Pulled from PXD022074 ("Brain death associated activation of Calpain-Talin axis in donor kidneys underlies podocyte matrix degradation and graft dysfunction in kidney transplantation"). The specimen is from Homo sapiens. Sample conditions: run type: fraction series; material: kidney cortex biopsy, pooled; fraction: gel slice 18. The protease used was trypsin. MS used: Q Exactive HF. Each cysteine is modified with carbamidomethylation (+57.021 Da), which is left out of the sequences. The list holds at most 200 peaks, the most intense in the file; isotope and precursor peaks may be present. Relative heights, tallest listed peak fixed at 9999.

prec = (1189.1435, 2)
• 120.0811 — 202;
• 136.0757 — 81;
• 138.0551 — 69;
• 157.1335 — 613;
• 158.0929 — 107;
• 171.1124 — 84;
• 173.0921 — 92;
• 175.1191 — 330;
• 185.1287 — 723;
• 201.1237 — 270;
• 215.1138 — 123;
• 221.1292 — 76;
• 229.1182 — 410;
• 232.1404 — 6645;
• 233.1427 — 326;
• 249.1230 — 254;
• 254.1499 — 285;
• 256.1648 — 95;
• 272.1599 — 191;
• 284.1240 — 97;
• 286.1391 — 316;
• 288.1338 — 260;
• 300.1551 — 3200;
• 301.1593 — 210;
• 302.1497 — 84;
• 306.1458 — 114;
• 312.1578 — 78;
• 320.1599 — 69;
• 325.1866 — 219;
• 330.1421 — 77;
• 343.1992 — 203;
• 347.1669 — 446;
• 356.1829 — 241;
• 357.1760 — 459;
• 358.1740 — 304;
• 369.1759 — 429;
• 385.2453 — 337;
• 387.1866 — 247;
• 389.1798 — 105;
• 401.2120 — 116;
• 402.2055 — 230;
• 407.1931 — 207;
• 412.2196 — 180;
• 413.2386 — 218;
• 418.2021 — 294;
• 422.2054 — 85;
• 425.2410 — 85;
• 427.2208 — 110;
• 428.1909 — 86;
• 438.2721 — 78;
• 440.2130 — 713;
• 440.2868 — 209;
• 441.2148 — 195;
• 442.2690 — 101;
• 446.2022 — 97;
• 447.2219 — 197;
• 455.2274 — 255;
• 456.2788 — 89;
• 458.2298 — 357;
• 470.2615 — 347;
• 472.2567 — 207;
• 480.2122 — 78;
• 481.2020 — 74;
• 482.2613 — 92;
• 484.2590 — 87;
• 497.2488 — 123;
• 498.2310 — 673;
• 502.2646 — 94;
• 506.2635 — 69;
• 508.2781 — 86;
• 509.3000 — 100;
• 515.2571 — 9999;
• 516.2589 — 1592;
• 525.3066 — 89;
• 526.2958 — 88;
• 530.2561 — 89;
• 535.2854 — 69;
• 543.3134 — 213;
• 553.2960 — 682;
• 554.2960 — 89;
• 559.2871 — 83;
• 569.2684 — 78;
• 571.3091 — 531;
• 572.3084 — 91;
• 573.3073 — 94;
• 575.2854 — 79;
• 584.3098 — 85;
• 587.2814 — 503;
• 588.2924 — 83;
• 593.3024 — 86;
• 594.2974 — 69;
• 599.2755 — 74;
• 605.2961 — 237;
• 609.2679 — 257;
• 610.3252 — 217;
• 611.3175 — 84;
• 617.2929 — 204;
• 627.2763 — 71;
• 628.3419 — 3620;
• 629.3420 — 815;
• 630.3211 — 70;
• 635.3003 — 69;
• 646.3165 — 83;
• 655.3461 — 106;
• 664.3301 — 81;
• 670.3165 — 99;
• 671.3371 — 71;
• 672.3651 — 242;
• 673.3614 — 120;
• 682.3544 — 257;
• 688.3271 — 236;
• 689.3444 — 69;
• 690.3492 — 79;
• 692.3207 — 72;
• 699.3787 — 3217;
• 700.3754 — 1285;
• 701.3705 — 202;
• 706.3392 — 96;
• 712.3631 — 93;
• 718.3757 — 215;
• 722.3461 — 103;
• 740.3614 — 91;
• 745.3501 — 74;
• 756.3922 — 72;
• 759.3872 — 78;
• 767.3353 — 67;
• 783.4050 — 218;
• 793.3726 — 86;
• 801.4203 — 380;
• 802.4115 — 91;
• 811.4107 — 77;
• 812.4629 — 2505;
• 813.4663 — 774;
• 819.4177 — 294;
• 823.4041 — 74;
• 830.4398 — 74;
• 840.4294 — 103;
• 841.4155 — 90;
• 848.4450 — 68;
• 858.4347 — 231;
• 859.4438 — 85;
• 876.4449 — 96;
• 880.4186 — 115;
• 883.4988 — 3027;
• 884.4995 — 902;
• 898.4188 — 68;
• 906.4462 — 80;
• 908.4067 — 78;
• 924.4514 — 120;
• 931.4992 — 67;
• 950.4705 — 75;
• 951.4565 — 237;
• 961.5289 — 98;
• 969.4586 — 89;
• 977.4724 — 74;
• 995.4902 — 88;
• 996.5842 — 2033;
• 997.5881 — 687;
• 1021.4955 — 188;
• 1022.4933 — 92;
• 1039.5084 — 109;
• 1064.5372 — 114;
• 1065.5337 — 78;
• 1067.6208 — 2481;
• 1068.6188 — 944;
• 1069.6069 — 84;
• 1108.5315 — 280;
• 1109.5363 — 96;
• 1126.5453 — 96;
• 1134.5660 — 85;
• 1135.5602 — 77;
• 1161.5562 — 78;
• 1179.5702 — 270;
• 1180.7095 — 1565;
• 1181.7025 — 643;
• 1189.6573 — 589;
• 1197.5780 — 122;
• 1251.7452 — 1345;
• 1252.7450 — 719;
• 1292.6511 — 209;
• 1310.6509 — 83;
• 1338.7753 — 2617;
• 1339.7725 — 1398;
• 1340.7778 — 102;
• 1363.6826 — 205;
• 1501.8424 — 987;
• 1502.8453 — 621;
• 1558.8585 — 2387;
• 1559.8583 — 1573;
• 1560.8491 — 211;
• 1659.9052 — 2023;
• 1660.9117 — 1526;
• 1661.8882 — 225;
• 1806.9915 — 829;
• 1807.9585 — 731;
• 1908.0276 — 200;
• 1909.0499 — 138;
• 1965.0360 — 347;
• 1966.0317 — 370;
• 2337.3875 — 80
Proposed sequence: ALDLGTFTGYSALALALALPADGR (high, 99%)
Molecular formula: C108H173N27O33; Theoretical neutral mass: 2376.2689 Da; Mass error: +1.5 ppm; Neutral mass: 2376.272 Da
Ions assigned: 120.0811: imm. F, 136.0757: imm. Y, 157.1335: a2, 158.0929: y1-NH3, 171.1124: LG internal, 175.1191: y1, 185.1287: b2, 201.1237: LD-CO internal, 215.1138: y2-NH3, 221.1292: TF-CO internal, 229.1182: LD internal, 232.1404: y2, 233.1427: y2 13C, 249.1230: TF internal, 256.1648: ALA internal, 272.1599: a3, 284.1240: PAD internal, 286.1391: DLG internal, 288.1338: GTF-H2O internal, 300.1551: b3, 301.1593: b3 13C, 306.1458: GTF internal, 330.1421: y3-NH3, 343.1992: SALA internal, 347.1669: y3, 385.2453: a4, 387.1866: DLGT internal, 407.1931: GTFT internal, 413.2386: b4, 418.2021: y4, 442.2690: a5, 470.2615: b5, 497.2488: y5-H2O, 498.2310: y5-NH3, 515.2571: y5, 516.2589: y5 13C, 543.3134: a6, 553.2960: b6-H2O, 554.2960: b6-H2O 13C, 571.3091: b6, 572.3084: b6 13C, 610.3252: y6-H2O, 611.3175: y6-NH3, 628.3419: y6, 629.3420: y6 13C, 682.3544: y7-NH3, 699.3787: y7, 718.3757: b7, 801.4203: b8-H2O, 812.4629: y8, 813.4663: y8 13C, 819.4177: b8, 858.4347: b9-H2O, 859.4438: b9-H2O 13C, 876.4449: b9, 883.4988: y9, 884.4995: y9 13C, 996.5842: y10, 997.5881: y10 13C, 1021.4955: b10-H2O, 1022.4933: b10-H2O 13C, 1039.5084: b10, 1067.6208: y11, 1068.6188: y11 13C, 1108.5315: b11-H2O, 1109.5363: b11-H2O 13C, 1126.5453: b11, 1179.5702: b12-H2O, 1180.7095: y12, 1181.7025: y12 13C, 1197.5780: b12, 1251.7452: y13, 1252.7450: y13 13C, 1292.6511: b13-H2O, 1310.6509: b13, 1338.7753: y14, 1339.7725: y14 13C, 1340.7778: y14 13C2, 1363.6826: b14-H2O, 1501.8424: y15, 1502.8453: y15 13C, 1558.8585: y16, 1559.8583: y16 13C, 1560.8491: y16 13C2, 1659.9052: y17, 1660.9117: y17 13C, 1908.0276: y19, 1965.0360: y20, 1966.0317: y20 13C